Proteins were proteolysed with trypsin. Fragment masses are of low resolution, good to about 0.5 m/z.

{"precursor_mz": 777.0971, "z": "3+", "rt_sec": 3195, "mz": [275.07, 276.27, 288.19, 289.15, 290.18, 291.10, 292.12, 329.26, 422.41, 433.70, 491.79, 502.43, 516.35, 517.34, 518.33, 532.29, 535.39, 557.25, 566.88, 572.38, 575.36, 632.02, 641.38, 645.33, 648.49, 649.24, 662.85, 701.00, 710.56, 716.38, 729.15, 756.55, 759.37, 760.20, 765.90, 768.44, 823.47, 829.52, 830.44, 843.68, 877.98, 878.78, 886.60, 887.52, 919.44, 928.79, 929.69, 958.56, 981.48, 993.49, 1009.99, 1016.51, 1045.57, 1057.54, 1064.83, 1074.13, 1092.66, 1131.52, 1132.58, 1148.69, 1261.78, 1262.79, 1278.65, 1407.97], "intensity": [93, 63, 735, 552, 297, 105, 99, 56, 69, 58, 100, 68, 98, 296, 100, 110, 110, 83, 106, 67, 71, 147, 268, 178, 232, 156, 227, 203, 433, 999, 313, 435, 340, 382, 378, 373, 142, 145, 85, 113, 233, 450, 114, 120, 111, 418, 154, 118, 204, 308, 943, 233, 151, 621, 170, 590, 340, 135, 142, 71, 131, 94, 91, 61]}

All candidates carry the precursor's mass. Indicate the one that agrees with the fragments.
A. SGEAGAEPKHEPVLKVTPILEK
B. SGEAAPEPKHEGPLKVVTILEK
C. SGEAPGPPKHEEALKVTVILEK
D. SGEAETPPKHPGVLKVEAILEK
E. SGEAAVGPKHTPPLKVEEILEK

D. Ion types: b and y; matched: 7 for A, 7 for B, 8 for C, 14 for D and 9 for E.

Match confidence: 0.98
Peak labels: 502.43 = y4, 557.25 = b6-H2O or b11-H2O++, 575.36 = b6, 648.49 = y12++, 701.00 = b14++, 729.15 = y20+++, 829.52 = y15++, 877.98 = y16++, 928.79 = y17++, 993.49 = y18++, 1016.51 = b10-H2O, 1131.52 = b11